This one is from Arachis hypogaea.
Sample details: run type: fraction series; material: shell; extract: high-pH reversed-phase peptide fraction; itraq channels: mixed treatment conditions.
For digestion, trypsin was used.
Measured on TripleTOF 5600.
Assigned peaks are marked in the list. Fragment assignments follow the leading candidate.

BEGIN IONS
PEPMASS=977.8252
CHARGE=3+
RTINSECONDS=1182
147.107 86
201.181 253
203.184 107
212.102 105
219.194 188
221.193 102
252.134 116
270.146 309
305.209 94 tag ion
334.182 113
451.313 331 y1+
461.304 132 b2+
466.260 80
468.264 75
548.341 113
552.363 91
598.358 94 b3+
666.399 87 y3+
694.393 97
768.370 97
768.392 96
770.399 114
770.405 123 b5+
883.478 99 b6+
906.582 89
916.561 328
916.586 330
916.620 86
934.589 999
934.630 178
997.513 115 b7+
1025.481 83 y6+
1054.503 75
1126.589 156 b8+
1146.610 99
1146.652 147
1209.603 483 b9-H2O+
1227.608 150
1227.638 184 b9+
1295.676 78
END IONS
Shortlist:
1. [iTRAQ8plex]-GVHGDLNETYFVGNVDEDSQK[iTRAQ8plex] (90%)
Molecular formula: C113[13C]14H195N33[15N]2O44
Monoisotopic mass: 2930.4508 Da
Mass error: +1.0 ppm
Matched intensity: 30%
Bonds covered: 10 of 20
Observed mass: 2930.454 Da